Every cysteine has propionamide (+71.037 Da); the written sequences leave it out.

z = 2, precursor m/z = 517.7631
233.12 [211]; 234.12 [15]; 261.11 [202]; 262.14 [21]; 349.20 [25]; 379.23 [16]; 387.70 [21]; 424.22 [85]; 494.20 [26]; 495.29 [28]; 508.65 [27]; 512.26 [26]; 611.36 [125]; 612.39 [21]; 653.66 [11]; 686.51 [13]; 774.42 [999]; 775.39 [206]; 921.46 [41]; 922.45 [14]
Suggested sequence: LFYVYSDK
Conf.: 0.99
Chemical formula: C51H71N9O14 | Error: -0.4 ppm | Bonds covered: 6 of 7 | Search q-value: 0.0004
Peak annotations:
233.12 [211] [a2]; 234.12 [15] [unassigned]; 261.11 [202] [b2]; 262.14 [21] [y2]; 349.20 [25] [y3]; 379.23 [16] [unassigned]; 387.70 [21] [y6^2]; 424.22 [85] [b3]; 494.20 [26] [y4-H2O]; 495.29 [28] [unassigned]; 508.65 [27] [parent-H2O^2]; 512.26 [26] [y4]; 611.36 [125] [y5]; 612.39 [21] [y5+i]; 653.66 [11] [unassigned]; 686.51 [13] [unassigned]; 774.42 [999] [y6]; 775.39 [206] [y6+i]; 921.46 [41] [y7]; 922.45 [14] [y7+i]

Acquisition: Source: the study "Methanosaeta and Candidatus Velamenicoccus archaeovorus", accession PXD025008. Recorded for this sample: run type: fraction series; organism: Methanosaeta and Candidatus Velamenicoccus archaeovorus (enrichment culture); material: cells; medium: methanogenic medium with limonene as carbon source; fraction: gel slice 10. Digestion was done with trypsin. These are CID spectra acquired on LTQ Orbitrap Velos. Low-resolution MS/MS; allow 0.5 m/z on fragment masses.